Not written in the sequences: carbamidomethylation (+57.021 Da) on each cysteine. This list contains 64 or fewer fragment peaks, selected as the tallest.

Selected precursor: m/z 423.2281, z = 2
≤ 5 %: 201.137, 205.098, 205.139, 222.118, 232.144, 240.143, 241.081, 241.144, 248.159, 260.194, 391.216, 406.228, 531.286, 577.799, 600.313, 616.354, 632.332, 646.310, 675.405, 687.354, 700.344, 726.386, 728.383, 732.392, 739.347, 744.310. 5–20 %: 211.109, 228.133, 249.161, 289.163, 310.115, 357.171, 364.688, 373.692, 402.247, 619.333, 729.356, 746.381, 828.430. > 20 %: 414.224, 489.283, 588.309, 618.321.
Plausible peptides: {"VQESLGGR": "high, 99%"}
Elemental formula: C34H60N12O13
Monoisotopic mass: 844.4403 Da
Error: +1.6 ppm
Explained intensity: 66%
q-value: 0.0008
Precursor neutral mass: 844.442 Da
Residues whose order the peaks leave open: G7-R8
Peak labels:
| m/z | ion |
|---|---|
| 211.109 | b2-17 |
| 228.133 | b2 |
| 232.144 | y2 |
| 289.163 | y3 |
| 357.171 | b3 |
| 364.688 | y7-18^2+ |
| 373.692 | y7^2+ |
| 402.247 | y4 |
| 414.224 | precursor-18^2+ |
| 489.283 | y5 |
| 600.313 | y6-18 |
| 618.321 | y6 |
| 728.383 | y7-18 |
| 729.356 | y7-17 |
| 746.381 | y7 |

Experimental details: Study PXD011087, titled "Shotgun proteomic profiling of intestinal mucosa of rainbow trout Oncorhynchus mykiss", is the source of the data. This sample is of Oncorhynchus mykiss origin. The sample: material: posterior intestinal mucosa; treatment: mock exposure (sterile tryptic soya broth); time: 3 days post exposure; extract: FASP tryptic digest. Proteolysis was carried out with trypsin. Data were collected on TripleTOF 5600.